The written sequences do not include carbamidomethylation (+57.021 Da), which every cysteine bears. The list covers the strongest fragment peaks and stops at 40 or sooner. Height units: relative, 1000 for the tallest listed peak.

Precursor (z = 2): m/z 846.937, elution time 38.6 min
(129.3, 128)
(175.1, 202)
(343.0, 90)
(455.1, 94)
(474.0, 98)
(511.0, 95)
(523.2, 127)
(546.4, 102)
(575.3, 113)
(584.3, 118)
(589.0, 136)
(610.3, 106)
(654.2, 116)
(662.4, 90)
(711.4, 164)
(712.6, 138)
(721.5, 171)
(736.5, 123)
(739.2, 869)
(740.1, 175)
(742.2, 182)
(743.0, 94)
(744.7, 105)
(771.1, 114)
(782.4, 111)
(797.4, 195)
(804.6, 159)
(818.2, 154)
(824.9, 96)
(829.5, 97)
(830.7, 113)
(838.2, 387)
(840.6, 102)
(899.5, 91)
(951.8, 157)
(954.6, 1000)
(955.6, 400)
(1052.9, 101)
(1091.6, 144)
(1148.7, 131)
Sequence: TDLGSAGHPDQQVVLR
Posterior probability: 90%
Formula: C71H117N23O25
Monoisotopic mass: 1691.8591 Da
Intensity explained: 54%
Bond coverage: 5 of 15
Measured neutral mass: 1691.859 Da
Assigned peaks: 175.1 (y1 +R); 954.6 (y8); 1091.6 (y9 +H); 546.4 (y9^2); 1148.7 (y10 +G); 610.3 (y11^2 +A); 584.3 (b7-H2O); 721.5 (b8-H2O); 711.4 (a8); 654.2 (y12^2 or b13^2); 739.2 (y14^2 or b8); 838.2 (p-H2O^2); 955.6 (y8+i)

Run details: The sample originates from Methylorubrum extorquens PA1. Sample conditions: strain: PA1; material: bacterial cells; setting: in planta (Arabidopsis thaliana phyllosphere). The proteins underwent trypsin digestion. These are HCD spectra acquired on Orbitrap Fusion. Fragments were measured at unit resolution, so match them within 0.5 m/z.